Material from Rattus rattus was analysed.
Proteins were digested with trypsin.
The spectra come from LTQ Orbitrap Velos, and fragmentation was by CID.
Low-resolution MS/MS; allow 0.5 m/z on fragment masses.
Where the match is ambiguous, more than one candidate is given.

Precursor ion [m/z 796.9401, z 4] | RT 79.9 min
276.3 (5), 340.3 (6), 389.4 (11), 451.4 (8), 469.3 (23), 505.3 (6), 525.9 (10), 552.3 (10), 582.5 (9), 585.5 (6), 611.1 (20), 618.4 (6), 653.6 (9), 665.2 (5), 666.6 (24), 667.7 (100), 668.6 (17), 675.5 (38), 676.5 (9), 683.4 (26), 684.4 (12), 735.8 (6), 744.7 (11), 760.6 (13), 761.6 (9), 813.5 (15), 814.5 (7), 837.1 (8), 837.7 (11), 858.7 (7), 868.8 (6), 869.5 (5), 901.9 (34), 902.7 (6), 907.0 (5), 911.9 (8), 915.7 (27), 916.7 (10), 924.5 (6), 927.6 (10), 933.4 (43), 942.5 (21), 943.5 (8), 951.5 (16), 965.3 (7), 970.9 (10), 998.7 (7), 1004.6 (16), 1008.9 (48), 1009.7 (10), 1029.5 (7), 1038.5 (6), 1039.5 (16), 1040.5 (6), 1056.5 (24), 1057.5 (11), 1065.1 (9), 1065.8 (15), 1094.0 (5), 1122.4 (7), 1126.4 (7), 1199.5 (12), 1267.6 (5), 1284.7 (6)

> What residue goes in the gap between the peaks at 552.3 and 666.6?
Observed difference: 114.3. Matching residue: asparagine (N). Residue mass: 114.0.

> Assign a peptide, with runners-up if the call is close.
  [iTRAQ8plex]-LK[iTRAQ8plex]AELGIPLEEVDLNEM[Oxidation]NYLTR, 0.99

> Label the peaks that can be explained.
276.3	y2
389.4	y3
525.9	b4²⁺
552.3	y4
582.5	b5²⁺
585.5	y9²⁺
611.1	b6²⁺
666.6	y5
667.7	b7²⁺
683.4	y11-H2O²⁺
813.5	y6
814.5	y6 isotope
837.1	b10²⁺
901.9	b11²⁺
924.5	y7-H2O
942.5	y7
943.5	y7 isotope
951.5	b12²⁺
1008.9	b13²⁺
1038.5	y8-H2O
1039.5	y8-NH3
1040.5	y8-NH3 isotope
1056.5	y8
1057.5	y8 isotope
1122.4	b15²⁺
1267.6	y10-NH3
1284.7	y10

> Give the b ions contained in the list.
b4, b5, b6, b7, b10, b11, b12, b13 and b15.

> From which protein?
Isopentenyl-diphosphate Delta-isomerase 1 (Idi1, O35760, Rattus norvegicus), residues 112 to 133.

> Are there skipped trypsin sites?
Cleavage was missed after K2, for a total of 1.

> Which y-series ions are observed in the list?
y2, y3, y4, y5, y6, y7, y8, y9 and y10.